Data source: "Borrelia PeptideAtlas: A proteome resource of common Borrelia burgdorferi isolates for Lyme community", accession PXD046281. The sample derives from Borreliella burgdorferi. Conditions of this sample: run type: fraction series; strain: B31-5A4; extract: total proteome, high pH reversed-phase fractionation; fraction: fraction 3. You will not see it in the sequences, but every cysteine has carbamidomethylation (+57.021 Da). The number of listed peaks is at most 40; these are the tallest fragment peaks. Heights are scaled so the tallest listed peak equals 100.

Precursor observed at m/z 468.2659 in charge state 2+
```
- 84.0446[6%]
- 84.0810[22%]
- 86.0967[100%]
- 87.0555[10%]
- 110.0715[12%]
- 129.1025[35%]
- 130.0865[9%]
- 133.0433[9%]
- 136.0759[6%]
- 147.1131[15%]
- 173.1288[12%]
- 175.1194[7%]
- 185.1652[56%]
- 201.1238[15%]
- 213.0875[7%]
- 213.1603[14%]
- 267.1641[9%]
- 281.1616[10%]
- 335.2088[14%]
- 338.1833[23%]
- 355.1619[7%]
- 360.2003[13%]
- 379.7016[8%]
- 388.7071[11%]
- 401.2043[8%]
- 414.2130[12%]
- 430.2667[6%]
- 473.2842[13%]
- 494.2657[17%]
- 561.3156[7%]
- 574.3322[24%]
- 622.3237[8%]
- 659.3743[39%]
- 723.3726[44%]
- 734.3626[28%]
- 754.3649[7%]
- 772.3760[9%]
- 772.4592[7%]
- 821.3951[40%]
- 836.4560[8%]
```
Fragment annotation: 147.1131 y1 +K, 494.2657 y4 +SM[+15.9949]I, 622.3237 y5 +Q, 723.3726 y6 +T, 836.4560 y7 +L, 213.1603 b2 +VL, 129.1025 y1-H2O, 130.0865 y1-NH3, 430.2667 y4-CH4SO, 659.3743 y6-CH4SO, 772.4592 y7-CH4SO, 185.1652 a2, 84.0446 immonium Q-NH3, 84.0810 immonium K-NH3, 86.0967 immonium L/I
Proposed sequence: VLTQSM[+15.9949]IK
Conf.: 0.99
Elemental formula: C40H74N10O13S; Calculated mass: 934.5158 Da; Precursor mass error: +1.6 ppm; Bonds covered: 5 of 7; Measured neutral mass: 934.517 Da